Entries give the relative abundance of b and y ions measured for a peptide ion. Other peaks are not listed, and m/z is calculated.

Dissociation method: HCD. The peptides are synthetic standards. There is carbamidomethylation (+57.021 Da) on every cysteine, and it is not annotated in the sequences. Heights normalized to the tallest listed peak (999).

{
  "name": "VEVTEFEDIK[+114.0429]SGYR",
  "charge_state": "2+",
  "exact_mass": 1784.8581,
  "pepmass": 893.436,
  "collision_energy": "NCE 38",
  "mz": [175.12,229.12,328.19,338.18,395.20,429.23,482.24,558.28,724.37,837.46,952.48,1081.53,1228.60,1357.64,1458.69,1557.75],
  "I": [150,999,90,30,110,40,270,30,290,559,350,390,539,250,260,70],
  "ann": ["y1","b2","b3","y2","y3","b4","y4","b5","y5","y6","y7","y8","y9","y10","y11","y12"]
}

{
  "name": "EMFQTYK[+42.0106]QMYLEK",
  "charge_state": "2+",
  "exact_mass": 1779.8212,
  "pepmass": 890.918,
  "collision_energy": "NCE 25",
  "mz": [147.11,261.09,276.16,389.24,408.16,491.26,536.22,552.30,572.79,623.31,637.27,683.34,687.34,760.88,800.33,811.40,970.43,981.51,1098.49,1144.57,1229.53,1245.62,1373.68,1392.60,1505.68,1520.75],
  "I": [150,320,100,290,100,20,90,290,20,60,90,270,130,350,40,420,70,619,40,669,60,999,320,50,20,130],
  "ann": ["y1","b2","y2","y3","b3","y7(2+)","b4","y4","y8(2+)","y9(2+)","b5","y5","y10(2+)","y11(2+)","b6","y6","b7","y7","b8","y8","b9","y9","y10","b10","b11","y11"]
}

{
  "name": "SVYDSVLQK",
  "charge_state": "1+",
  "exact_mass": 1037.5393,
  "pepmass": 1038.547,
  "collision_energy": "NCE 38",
  "mz": [147.11,187.11,275.17,350.17,388.26,465.20,487.32,552.23,574.36,651.30,689.38,852.45],
  "I": [230,999,320,290,450,390,120,330,120,40,30,40],
  "ann": ["y1","b2","y2","b3","y3","b4","y4","b5","y5","b6","y6","y7"]
}

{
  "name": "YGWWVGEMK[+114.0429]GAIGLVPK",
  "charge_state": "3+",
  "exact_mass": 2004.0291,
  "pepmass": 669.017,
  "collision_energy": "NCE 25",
  "mz": [147.11,221.09,244.17,343.23,407.17,498.81,513.34,564.33,593.25,626.42,657.37,692.32,697.46,706.90,754.48,799.94,831.91,878.38,881.44,892.98,921.49,996.62,1313.72],
  "I": [70,240,769,100,400,260,410,310,240,270,849,330,100,779,829,999,100,160,150,430,490,120,80],
  "ann": ["y1","b2","y2","y3","b3","y9(2+)","y5","y10(2+)","b4","y6","y12(2+)","b5","y7","y13(2+)","y8","y14(2+)","b14(2+)","b7","b15(2+)","y15(2+)","y16(2+)","y9","y12"]
}

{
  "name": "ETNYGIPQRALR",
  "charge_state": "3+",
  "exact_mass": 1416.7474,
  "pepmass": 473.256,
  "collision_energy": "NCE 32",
  "mz": [175.12,231.10,322.20,359.24,370.73,427.27,455.78,537.31,594.34,644.86,740.45],
  "I": [110,30,10,20,779,120,999,460,509,90,50],
  "ann": ["y1","b2","y5(2+)","y3","y6(2+)","y7(2+)","y8(2+)","y9(2+)","y10(2+)","y11(2+)","y6"]
}

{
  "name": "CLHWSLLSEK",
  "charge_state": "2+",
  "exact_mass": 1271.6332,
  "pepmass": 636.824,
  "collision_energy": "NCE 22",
  "mz": [147.11,274.12,276.16,363.19,411.18,476.27,500.27,556.81,589.36,597.26,676.39,684.29,797.38,862.47,910.46,997.49,999.53,1126.54],
  "I": [110,160,70,180,360,60,999,50,40,110,210,30,50,390,110,50,320,60],
  "ann": ["y1","b2","y2","y3","b3","y4","y8(2+)","y9(2+)","y5","b4","y6","b5","b6","y7","b7","b8","y8","b9"]
}